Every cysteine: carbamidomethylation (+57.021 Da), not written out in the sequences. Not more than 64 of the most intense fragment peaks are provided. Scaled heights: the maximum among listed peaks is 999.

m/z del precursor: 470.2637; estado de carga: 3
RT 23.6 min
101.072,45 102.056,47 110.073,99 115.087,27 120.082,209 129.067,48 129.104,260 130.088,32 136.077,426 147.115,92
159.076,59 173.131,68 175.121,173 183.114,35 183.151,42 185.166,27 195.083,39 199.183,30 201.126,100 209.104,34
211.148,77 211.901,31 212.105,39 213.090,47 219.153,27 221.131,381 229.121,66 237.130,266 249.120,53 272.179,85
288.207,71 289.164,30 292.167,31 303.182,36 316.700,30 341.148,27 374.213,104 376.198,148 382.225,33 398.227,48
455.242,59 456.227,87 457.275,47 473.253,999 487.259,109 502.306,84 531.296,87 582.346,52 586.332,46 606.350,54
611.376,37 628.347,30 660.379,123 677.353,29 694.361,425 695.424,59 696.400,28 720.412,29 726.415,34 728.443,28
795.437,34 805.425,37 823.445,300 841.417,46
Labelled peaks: {"y1+": 175.121, "y2+": 289.164, "y3+": 376.198, "y4+": 473.253, "y4++": 237.130, "y5+": 586.332, "b2+": 159.076, "b6+": 660.379, "b7+": 823.445, "y4-H2O+": 455.242, "y4-NH3+": 456.227, "PL-CO internal": 183.151, "PL internal": 211.148, "YK internal": 292.167, "PLY internal": 374.213, "YKPL internal": 502.306, "immonium Y": 136.077}
Best hit: TGYKPLYIPSNR
Match confidence: 0.99
Not ruled out: none found
Modified residues: none
Formula: C65H101N17O18
Precursor mass error: +12.9 ppm
Backbone bonds with an ion: 7 of 11
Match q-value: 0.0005
From protein: Glucosidase 2 subunit beta (PRKCSH, P14314)
Protein's organism: Homo sapiens
Neutral mass: 1407.769 Da
Order not shown by the fragments: T1-G2, Y3-L6

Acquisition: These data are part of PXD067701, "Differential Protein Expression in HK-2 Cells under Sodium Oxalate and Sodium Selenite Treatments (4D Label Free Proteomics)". Derived from Homo sapiens. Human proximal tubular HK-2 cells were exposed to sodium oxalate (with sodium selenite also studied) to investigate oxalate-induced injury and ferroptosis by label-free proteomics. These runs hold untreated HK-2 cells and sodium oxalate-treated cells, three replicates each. Recorded for this sample: strain: HK-2; material: cells. Peptides were generated by digestion with trypsin. Instrument used: Q Exactive. Fragmentation used: HCD.